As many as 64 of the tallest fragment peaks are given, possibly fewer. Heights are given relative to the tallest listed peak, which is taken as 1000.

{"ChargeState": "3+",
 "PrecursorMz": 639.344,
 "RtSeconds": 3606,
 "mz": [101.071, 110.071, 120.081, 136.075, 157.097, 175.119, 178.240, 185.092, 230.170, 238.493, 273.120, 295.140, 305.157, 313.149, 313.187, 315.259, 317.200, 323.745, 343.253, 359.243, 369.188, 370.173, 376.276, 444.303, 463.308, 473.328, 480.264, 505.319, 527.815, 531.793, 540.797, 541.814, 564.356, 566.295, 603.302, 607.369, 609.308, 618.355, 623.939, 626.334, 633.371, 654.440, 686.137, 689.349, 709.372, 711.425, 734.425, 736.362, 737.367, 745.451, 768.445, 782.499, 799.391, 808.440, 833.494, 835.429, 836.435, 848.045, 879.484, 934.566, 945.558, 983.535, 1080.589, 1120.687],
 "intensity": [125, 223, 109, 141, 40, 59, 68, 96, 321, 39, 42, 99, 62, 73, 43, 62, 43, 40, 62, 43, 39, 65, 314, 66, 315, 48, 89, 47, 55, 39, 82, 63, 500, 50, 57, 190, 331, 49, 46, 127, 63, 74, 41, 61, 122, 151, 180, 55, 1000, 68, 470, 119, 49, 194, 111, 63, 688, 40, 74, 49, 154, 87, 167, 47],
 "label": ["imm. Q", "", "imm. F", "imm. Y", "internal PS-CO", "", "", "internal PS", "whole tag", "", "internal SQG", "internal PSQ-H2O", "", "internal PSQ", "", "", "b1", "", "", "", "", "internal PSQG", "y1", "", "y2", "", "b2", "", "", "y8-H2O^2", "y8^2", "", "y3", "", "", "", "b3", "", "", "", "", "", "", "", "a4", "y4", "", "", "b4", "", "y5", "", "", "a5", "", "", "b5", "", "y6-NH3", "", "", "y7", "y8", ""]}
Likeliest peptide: [TMT6plex]-SYEQVPSQGFTSK[TMT6plex], probability 99%
Monoisotopic mass: 1915.0093 Da
Intensity explained: 68%
Backbone bonds with an ion: 11 of 12
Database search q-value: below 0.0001
Residues whose order the peaks leave open: S7-Q8

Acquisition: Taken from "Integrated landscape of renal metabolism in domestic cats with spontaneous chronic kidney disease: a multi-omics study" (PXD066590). The sample comes from Felis catus. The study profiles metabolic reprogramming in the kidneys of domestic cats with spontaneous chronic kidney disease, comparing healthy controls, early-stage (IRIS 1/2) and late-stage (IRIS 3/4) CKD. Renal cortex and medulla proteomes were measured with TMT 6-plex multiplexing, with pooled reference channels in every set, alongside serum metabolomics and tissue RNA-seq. Recorded for this sample: material: kidney medulla. enzyme=trypsin. Tandem mass spectra were obtained on Orbitrap Fusion Lumos.